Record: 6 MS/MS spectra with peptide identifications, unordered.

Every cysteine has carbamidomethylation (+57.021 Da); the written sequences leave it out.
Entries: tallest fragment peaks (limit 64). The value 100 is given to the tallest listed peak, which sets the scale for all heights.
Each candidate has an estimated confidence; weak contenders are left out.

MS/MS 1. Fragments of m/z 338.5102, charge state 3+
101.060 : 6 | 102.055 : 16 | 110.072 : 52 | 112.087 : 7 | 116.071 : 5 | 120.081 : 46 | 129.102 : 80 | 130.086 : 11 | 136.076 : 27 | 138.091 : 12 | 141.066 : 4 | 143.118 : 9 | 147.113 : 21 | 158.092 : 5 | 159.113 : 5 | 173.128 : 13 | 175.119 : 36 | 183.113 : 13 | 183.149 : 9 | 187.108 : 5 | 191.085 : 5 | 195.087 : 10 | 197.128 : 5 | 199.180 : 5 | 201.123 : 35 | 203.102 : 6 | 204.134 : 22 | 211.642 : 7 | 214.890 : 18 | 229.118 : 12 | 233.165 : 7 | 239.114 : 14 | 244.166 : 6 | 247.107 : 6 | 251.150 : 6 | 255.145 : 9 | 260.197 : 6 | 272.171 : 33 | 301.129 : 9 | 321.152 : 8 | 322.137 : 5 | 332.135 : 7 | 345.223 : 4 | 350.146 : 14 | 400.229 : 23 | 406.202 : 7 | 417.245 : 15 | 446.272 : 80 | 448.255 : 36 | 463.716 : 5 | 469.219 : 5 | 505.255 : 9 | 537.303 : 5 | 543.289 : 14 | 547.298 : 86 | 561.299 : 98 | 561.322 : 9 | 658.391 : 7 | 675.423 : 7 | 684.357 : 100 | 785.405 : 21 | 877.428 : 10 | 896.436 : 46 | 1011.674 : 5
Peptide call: VETHFQPR, 0.99
Elemental formula: C45H68N14O13; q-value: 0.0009; Protein: Protein FAM83D (FAM83D, Q9H4H8)
Ions assigned: 102.055 is imm E, 110.072 is imm H, 112.087 is imm R-NH3, 120.081 is imm F, 158.092 is y1-NH3, 175.119 is y1, 201.123 is a2, 229.118 is b2, 239.114 is internal TH, 255.145 is y2-NH3, 272.171 is y2, 400.229 is y3, 547.298 is y4, 684.357 is y5, 785.405 is y6, 896.436 is y7-H2O

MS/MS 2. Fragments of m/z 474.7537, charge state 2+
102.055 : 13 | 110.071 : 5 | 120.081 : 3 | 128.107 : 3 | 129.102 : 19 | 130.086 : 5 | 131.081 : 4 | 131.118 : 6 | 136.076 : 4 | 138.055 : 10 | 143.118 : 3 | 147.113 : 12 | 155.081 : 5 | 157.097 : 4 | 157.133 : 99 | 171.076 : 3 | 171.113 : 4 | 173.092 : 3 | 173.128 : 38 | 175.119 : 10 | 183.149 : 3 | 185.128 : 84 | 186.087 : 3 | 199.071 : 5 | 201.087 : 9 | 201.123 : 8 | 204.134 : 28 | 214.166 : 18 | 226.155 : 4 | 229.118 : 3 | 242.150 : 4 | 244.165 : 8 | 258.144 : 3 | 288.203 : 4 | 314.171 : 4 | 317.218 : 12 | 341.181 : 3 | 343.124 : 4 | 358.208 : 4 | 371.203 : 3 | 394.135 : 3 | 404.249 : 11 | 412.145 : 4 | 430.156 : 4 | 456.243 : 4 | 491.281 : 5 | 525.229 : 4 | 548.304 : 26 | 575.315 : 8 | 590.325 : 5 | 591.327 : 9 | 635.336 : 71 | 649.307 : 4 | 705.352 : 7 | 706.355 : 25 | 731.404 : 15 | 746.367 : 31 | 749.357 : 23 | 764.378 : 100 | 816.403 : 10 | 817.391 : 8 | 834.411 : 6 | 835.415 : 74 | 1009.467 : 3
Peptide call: LAESGSSLGK, 0.99
Elemental formula: C39H69N11O16; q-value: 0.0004; Protein: FAD synthase (FLAD1, Q8NFF5)
Ions assigned: 102.055 is imm E, 129.102 is y1-H2O, 130.086 is y1-NH3, 143.118 is internal LG-CO, 147.113 is y1, 157.133 is a2, 171.113 is internal LG, 173.092 is internal AE-CO, 173.128 is internal SL-CO, 185.128 is b2, 201.087 is internal AE, 201.123 is internal SL, 204.134 is y2, 258.144 is internal SLG, 314.171 is b3, 317.218 is y3, 404.249 is y4, 491.281 is y5, 548.304 is y6, 635.336 is y7, 746.367 is y8-H2O, 764.378 is y8, 835.415 is y9

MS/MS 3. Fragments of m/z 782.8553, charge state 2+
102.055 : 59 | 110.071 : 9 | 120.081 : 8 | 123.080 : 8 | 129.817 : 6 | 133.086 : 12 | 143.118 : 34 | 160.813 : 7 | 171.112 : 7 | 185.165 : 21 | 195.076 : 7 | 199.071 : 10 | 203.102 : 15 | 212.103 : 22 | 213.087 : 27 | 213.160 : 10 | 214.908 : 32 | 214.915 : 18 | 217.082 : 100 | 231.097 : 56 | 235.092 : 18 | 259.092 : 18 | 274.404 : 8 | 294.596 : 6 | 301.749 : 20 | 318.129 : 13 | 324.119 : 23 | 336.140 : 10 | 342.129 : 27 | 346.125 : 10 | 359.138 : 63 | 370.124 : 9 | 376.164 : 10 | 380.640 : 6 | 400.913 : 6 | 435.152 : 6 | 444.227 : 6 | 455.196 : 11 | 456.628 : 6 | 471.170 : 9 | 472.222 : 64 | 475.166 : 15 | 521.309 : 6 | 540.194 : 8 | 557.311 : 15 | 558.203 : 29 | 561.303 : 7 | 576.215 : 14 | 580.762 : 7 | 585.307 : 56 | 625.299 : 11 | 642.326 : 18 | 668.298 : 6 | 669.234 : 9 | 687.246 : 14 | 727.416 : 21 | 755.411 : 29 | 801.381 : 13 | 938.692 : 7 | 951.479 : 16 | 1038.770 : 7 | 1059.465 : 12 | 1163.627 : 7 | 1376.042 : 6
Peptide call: GIPNM[+15.9949]LLSEEETES, 0.90
Elemental formula: C64H105N15O28S; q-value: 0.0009; Protein: Multifunctional methyltransferase subunit TRM112-like protein (TRMT112, Q9UI30)
Ions assigned: 102.055 is imm E, 143.118 is a2, 171.112 is b2, 217.082 is y2-H2O, 235.092 is y2, 318.129 is y3-H2O, 336.140 is y3, 346.125 is internal SEE, 359.138 is internal PNM[+15.9949], 472.222 is internal IPNM[+15.9949], 475.166 is internal SEEE, 576.215 is y5-H2O, 585.307 is internal PNM[+15.9949]LL, 625.299 is b6-NH3, 642.326 is b6, 727.416 is a7, 755.411 is b7

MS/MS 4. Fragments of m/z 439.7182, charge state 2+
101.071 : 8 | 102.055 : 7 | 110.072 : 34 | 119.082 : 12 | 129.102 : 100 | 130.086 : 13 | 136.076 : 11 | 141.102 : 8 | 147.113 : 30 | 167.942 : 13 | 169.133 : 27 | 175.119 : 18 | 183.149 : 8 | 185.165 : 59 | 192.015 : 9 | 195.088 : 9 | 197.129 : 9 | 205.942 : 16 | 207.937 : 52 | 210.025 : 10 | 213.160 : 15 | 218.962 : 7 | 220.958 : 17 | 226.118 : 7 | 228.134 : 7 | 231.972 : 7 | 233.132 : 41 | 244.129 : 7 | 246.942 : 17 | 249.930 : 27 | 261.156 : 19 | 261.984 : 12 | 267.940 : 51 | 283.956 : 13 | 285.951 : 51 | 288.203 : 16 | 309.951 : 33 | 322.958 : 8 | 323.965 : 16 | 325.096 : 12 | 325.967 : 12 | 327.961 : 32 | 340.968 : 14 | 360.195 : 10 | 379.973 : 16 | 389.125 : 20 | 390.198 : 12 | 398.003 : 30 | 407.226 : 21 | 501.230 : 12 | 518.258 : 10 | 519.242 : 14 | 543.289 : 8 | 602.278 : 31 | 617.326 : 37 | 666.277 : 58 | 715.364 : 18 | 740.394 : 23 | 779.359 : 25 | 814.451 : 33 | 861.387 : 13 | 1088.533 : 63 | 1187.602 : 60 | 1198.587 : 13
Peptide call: VLM[+15.9949]ENEK, 0.85 or VLM[+15.9949]EENK, 0.15
Elemental formula: C36H63N9O14S; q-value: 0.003; Protein: Cyclin-dependent kinase 9 (CDK9, P50750)
Ions assigned (first sequence): 102.055 is imm E, 129.102 is y1-H2O, 130.086 is y1-NH3, 147.113 is y1, 185.165 is a2, 213.160 is b2, 360.195 is b3, 390.198 is y3, 501.230 is y4-H2O, 519.242 is y4, 602.278 is y5-CH4SO, 666.277 is y5, 715.364 is y6-CH4SO, 779.359 is y6

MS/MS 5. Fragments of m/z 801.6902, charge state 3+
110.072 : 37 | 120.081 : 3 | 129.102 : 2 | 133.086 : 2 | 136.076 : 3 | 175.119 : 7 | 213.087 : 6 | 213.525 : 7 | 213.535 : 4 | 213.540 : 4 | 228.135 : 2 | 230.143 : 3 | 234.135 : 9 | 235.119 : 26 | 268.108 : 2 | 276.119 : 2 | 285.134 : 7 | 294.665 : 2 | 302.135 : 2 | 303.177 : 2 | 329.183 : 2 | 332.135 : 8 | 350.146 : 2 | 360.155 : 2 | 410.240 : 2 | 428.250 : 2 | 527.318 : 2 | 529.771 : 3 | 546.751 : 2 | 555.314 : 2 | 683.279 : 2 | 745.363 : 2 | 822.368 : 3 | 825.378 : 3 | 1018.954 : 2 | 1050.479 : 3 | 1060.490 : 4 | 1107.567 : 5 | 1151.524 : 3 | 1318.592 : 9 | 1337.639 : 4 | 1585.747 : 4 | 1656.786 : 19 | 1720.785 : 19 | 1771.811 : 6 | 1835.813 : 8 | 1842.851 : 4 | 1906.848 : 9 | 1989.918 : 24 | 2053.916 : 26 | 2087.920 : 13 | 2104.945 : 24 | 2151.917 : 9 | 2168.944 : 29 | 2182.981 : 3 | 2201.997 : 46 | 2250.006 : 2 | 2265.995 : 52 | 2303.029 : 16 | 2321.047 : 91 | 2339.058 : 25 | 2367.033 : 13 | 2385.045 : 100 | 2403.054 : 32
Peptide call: HPDFADACGLM[+15.9949]NNNIEEQRR, 0.99
Elemental formula: C97H151N33O35S2; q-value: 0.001; Protein: Dynamin-1-like protein (DNM1L, O00429)
Ions assigned: 110.072 is imm H, 120.081 is imm F, 175.119 is y1, 230.143 is y3++, 235.119 is b2, 294.665 is y4++, 332.135 is b3-H2O, 350.146 is b3, 360.155 is internal PDF, 529.771 is y8++, 683.279 is b6, 745.363 is y12++, 825.378 is y13++, 1018.954 is y17-NH3++, 1585.747 is y13-CH4SO, 1656.786 is y14-CH4SO, 1720.785 is y14, 1771.811 is y15-CH4SO, 1835.813 is y15, 1842.851 is y16-CH4SO, 1906.848 is y16, 1989.918 is y17-CH4SO, 2053.916 is y17, 2104.945 is y18-CH4SO, 2151.917 is y18-NH3, 2168.944 is y18, 2201.997 is y19-CH4SO, 2265.995 is y19, 2403.054 is parent

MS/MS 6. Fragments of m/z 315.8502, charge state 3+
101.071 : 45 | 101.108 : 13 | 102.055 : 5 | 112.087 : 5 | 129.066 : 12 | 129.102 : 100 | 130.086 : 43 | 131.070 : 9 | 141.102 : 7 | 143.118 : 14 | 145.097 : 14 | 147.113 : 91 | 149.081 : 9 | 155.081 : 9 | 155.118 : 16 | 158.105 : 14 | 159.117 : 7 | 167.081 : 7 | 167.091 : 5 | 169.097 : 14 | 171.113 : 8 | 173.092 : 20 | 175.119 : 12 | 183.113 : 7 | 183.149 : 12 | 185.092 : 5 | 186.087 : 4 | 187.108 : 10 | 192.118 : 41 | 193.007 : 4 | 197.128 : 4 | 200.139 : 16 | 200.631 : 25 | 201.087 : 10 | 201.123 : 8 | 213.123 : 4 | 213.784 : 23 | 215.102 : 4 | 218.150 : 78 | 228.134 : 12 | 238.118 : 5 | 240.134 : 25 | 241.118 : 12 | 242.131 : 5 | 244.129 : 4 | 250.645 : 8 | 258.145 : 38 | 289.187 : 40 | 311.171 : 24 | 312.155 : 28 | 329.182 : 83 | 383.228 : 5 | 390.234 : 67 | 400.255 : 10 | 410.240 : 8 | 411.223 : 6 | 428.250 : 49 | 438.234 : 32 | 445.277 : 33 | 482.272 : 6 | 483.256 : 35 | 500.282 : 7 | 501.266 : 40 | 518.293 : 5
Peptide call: KEAVQTAAK, 0.99
Elemental formula: C40H72N12O14; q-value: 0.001; Protein: Aspartyl aminopeptidase (DNPEP, Q9ULA0)
Ions assigned: 101.071 is imm Q, 101.108 is a1, 102.055 is imm E, 129.102 is y1-H2O, 130.086 is y1-NH3, 143.118 is internal AV-CO, 145.097 is y3++, 147.113 is y1, 155.081 is internal TA-H2O, 171.113 is internal AV, 173.092 is internal TA, 187.108 is y4-NH3++, 200.139 is y2-H2O, 201.087 is internal EA, 201.123 is y2-NH3, 218.150 is y2, 228.134 is internal VQ, 240.134 is b2-H2O, 241.118 is b2-NH3, 244.129 is internal TAA, 250.645 is y5-H2O++, 258.145 is b2, 289.187 is y3, 311.171 is b3-H2O, 312.155 is b3-NH3, 329.182 is b3, 390.234 is y4, 400.255 is a4, 410.240 is b4-H2O, 411.223 is b4-NH3, 428.250 is b4, 500.282 is y5-H2O, 501.266 is y5-NH3, 518.293 is y5

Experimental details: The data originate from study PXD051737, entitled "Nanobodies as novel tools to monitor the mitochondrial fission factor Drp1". The sample originates from Homo sapiens. Proteins were subjected to digestion with trypsin. Instrument of acquisition: Q Exactive HF. Charge deconvolution was applied to those fragments whose charge was readable.